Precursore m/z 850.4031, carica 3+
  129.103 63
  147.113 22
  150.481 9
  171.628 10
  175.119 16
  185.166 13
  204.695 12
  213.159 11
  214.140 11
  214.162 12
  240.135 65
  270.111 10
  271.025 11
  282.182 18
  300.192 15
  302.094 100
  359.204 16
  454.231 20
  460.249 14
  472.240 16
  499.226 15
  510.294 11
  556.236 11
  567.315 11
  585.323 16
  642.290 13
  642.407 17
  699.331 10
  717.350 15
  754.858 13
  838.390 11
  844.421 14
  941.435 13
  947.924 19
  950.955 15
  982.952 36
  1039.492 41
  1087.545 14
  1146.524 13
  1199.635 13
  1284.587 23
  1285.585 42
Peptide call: EKDVIAAM(+15.99)EQDTDELKQETPSR
Confidence: 90%
Also possible: none found
Error: -3.5 ppm | Bonds covered: 8 of 21 | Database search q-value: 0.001 | Measured neutral mass: 2548.187 Da | Order taken from the database: E1-K2, D3-V4, A6-M8, E9-K16, Q17-E18, P20-S21
Matched peaks: 240.14 = b2-H2O | 1039.49 = y18^2+ | 982.95 = y17^2+ | 454.23 = b4-H2O | 175.12 = y1 | 585.32 = b5 | 359.20 = y3 | 472.24 = b4 | 717.35 = y6 | 460.25 = y4 | 1146.52 = y20^2+ | 567.32 = b5-H2O | 838.39 = y14^2+ | 699.33 = y6-H2O

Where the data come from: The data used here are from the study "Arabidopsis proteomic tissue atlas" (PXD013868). Origin (species): Arabidopsis thaliana. Conditions of this sample: strain: Columbia-0; genotype: wild type. Digested with trypsin. For these measurements the instrument was Q Exactive HF and fragmentation was done by HCD.